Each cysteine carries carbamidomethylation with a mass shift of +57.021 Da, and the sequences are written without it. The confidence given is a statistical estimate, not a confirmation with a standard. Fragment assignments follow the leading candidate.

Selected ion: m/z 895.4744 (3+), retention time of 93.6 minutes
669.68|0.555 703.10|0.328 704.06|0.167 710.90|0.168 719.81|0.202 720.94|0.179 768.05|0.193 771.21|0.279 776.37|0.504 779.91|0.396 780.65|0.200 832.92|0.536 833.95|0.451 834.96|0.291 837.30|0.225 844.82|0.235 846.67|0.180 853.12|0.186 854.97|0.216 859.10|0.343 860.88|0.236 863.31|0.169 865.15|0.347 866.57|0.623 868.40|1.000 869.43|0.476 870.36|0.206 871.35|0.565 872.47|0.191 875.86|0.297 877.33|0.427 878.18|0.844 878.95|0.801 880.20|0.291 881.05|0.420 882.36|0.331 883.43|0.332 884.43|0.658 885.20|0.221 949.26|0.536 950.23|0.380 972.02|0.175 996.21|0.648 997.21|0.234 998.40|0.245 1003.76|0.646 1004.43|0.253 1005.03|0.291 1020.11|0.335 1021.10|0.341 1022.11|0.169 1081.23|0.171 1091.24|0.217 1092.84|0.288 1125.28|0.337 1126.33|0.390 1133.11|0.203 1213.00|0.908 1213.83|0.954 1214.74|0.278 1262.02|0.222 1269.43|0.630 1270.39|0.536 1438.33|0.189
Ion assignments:
* 868.40 = b17²⁺
* 1213.00 = b23²⁺
* 996.21 = b10
* 1269.43 = b24²⁺
* 832.92 = b16²⁺
* 949.26 = y8
* 776.37 = b15²⁺
* 950.23 = y8+i
* 1125.28 = b11
* 1020.11 = y9
* 703.10 = y6
* 880.20 = b9-NH3
* 844.82 = y15²⁺
* 997.21 = b10+i
* 1133.11 = y10
* 719.81 = b14²⁺
* 780.65 = y14²⁺
* 1438.33 = b14
* 1081.23 = y20²⁺
* 704.06 = y6+i
Candidate: ILAIIDSGNVEPSELIADMDSQILK (90%)
Mods: none; Formula: C117H198N28O41S; Monoisotopic mass: 2683.3990 Da; Share of listed intensity explained: 34%; Cleavages seen: 10 of 24; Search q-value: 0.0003; Residues the ladder does not order: I1-I5, D6-V10, P12-E14, D18-M19, D20-I23

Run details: The protease here was trypsin. Fragmentation | CID. Low-resolution MS/MS; allow 0.5 m/z on fragment masses.